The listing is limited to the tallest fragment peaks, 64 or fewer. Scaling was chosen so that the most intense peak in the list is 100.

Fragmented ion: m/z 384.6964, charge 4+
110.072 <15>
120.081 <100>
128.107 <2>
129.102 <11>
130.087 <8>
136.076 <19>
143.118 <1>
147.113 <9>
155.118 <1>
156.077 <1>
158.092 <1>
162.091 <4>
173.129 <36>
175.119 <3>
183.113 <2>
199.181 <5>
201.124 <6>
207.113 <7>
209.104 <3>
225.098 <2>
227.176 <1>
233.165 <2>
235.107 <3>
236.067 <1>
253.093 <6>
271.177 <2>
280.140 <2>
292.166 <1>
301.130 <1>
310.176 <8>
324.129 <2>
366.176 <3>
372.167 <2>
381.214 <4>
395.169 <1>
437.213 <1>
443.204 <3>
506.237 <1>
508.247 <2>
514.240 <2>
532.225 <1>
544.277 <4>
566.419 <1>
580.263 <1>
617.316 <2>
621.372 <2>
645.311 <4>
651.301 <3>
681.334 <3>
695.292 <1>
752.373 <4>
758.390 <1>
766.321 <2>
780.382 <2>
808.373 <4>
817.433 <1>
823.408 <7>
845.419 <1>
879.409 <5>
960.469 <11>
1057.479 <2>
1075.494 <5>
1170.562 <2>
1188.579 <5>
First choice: FSLLDHAAHYAYK 0.99
PTMs: none; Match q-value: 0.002; Neutral mass: 1534.756 Da
Marked peaks:
* 110.07 = imm. H
* 120.08 = imm. F
* 129.10 = y1-H2O+
* 130.09 = y1-NH3+
* 136.08 = imm. Y
* 147.11 = y1+
* 173.13 = int(SL-CO)
* 183.11 = int(SL-H2O)
* 199.18 = int(LL-CO)
* 201.12 = int(SL)
* 207.11 = a2+
* 209.10 = int(HA)
* 225.10 = int(DH-CO)
* 227.18 = int(LL)
* 235.11 = b2+
* 253.09 = int(DH)
* 280.14 = int(HAA)
* 292.17 = y2-H2O+
* 301.13 = int(HY)
* 310.18 = y2+
* 324.13 = int(DHA)
* 366.18 = int(LDH)
* 372.17 = int(AHY)
* 381.21 = y3+
* 395.17 = int(DHAA)
* 437.21 = int(LDHA)
* 443.20 = int(AAHY)
* 544.28 = y4+
* 681.33 = y5+
* 752.37 = y6+
* 823.41 = y7+
* 960.47 = y8+
* 1057.48 = y9-H2O+
* 1075.49 = y9+
* 1170.56 = y10-H2O+
* 1188.58 = y10+

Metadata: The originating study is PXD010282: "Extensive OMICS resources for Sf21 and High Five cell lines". Organisms in this study: Spodoptera frugiperda and Trichoplusia ni. Recorded for this sample: strain: Sf21; material: cells; extract: tryptic peptides, high pH reversed-phase prefractionated; method: MaxQuant Andromeda peak list, HCD FTMS. The digest was prepared with trypsin. Where isotope peaks gave a fragment's charge, it was converted to its singly charged m/z.